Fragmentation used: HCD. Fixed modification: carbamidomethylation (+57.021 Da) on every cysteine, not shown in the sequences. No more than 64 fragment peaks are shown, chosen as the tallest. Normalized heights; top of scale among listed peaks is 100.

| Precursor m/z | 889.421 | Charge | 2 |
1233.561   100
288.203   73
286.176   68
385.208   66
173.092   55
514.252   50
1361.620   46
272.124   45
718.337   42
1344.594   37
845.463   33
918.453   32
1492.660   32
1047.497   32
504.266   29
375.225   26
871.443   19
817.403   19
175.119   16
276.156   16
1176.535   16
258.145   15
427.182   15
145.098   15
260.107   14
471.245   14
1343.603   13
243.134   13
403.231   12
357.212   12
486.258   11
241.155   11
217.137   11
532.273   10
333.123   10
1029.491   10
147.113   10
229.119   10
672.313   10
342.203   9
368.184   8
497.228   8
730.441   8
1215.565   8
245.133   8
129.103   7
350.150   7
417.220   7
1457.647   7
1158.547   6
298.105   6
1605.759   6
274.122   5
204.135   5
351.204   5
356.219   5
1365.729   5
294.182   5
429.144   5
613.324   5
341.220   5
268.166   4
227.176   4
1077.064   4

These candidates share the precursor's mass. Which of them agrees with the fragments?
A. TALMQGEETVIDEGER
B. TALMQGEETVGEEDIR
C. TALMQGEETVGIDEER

Option: B; peptide: TALMQGEETVGEEDIR. Matching the b and y ions to the spectrum gives 13 for A, 16 for B and 13 for C.

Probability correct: 0.99
Peak identities: 175.119 -> y1, 288.203 -> y2, 403.231 -> y3, 532.273 -> y4, 718.337 -> y6, 817.403 -> y7, 918.453 -> y8, 1047.497 -> y9, 1176.535 -> y10, 1233.561 -> y11, 1361.620 -> y12, 1492.660 -> y13, 1605.759 -> y14, 173.092 -> b2, 286.176 -> b3, 417.220 -> b4, 1029.491 -> y9-H2O, 1343.603 -> y12-H2O, 1344.594 -> y12-NH3, 672.313 -> y12-H2O 2+, 268.166 -> b3-H2O, 145.098 -> a2, 217.137 -> internal LM-CO, 229.119 -> internal DI, 245.133 -> internal LM, 258.145 -> internal TVG, 260.107 -> internal MQ